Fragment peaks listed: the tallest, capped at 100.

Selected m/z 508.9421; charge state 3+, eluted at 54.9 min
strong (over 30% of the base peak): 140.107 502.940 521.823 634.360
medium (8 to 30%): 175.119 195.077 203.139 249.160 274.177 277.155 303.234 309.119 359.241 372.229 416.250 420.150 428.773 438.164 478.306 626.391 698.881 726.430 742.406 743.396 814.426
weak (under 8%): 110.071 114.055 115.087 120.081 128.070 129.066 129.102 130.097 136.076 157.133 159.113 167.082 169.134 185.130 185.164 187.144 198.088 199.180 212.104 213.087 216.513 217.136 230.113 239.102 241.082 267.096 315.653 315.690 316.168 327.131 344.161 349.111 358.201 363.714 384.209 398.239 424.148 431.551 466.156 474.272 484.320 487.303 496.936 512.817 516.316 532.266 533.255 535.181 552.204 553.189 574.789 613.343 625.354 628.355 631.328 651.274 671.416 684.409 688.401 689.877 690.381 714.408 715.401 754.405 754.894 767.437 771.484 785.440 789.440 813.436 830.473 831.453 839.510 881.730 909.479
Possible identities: {"[Gln->pyro-Glu]-QENGASVILRDIAR": "high, 99%"}
Modified residues: cyclisation to pyroglutamate on the N-terminus; Intensity explained: 52%; Backbone bonds with an ion: 9 of 13; Species: Homo sapiens; Neutral mass: 1523.804 Da; Stretches of unproven order: Q1-E2, N3-A5, I12-A13
Assignments: [(502.940, "parent-H2O+++"), (521.823, "y9++"), (634.360, "y12-NH3++"), (428.773, "y7++"), (478.306, "y8++"), (175.119, "y1+"), (698.881, "y13-NH3++"), (359.241, "y3+"), (372.229, "y6++"), (726.430, "y6-NH3+"), (213.087, "a2+"), (574.789, "b11-H2O++"), (839.510, "y7-NH3+"), (157.133, "int IA-CO"), (512.817, "y9-H2O++"), (474.272, "y4+"), (613.343, "y5-NH3+"), (241.082, "b2+"), (327.131, "a3+"), (631.328, "b12-H2O++"), (651.274, "b7-H2O+"), (552.204, "b6-H2O+"), (315.690, "y5++"), (466.156, "b5-NH3+"), (553.189, "b6-NH3+"), (129.066, "int GA"), (185.130, "int IA"), (363.714, "y6-NH3++")]

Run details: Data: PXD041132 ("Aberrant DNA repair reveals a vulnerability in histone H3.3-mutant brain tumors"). The sample was prepared from Homo sapiens. Sample details: strain: U2OS; material: cells (histone gel bands from total extract). Proteins were cut into peptides with trypsin. Tandem mass spectra were obtained on Q Exactive HF by means of HCD fragmentation.